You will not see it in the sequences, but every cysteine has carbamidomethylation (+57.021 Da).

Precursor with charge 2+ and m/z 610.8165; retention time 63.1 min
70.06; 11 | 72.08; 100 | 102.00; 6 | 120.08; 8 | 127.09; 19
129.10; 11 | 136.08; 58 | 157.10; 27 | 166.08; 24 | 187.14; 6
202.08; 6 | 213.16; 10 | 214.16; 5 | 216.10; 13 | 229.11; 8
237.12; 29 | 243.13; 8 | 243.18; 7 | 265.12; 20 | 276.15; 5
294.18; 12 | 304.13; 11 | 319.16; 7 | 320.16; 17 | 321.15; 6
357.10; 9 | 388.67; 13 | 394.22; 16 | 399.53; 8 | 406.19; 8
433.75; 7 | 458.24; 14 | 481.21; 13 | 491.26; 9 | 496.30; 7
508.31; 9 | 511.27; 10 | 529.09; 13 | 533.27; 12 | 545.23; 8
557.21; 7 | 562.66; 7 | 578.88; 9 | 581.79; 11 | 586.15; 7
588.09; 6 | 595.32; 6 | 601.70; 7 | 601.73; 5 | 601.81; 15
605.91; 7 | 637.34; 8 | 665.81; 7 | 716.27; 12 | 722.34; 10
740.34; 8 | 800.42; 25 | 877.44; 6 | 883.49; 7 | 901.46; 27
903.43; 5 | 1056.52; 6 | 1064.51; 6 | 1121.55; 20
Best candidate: VGYTYELTFK (prob. 99%)
Modifications: none | Molecular formula: C59H85N11O17 | Monoisotopic mass: 1219.6125 Da | Precursor error: +4.9 ppm | Share of listed intensity explained: 43% | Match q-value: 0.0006 | From protein: Activator of Hsp90 ATPase AHSA1-like N-terminal domain-containing protein (L484_020747, W9QUG2) | Measured neutral mass: 1219.618 Da
What each peak is: 72.08 (immonium V); 120.08 (immonium F); 129.10 (a2+); 136.08 (immonium Y); 157.10 (b2+); 294.18 (y2+); 320.16 (b3+); 406.19 (internal YEL); 508.31 (y4+); 601.81 (parent-H2O++); 637.34 (y5+); 800.42 (y6+); 901.46 (y7+); 1056.52 (b9-H2O+); 1064.51 (y8+); 1121.55 (y9+)

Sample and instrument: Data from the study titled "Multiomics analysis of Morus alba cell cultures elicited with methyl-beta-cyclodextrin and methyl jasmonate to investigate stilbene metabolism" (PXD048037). Sampled organism(s): Morus alba. Recorded for this sample: material: suspension culture cells; extract: total protein, phenol extraction, tryptic digest. Proteolytic enzyme: trypsin. Instrument: 6550 iFunnel Q-TOF LC/MS; fragmentation: CID.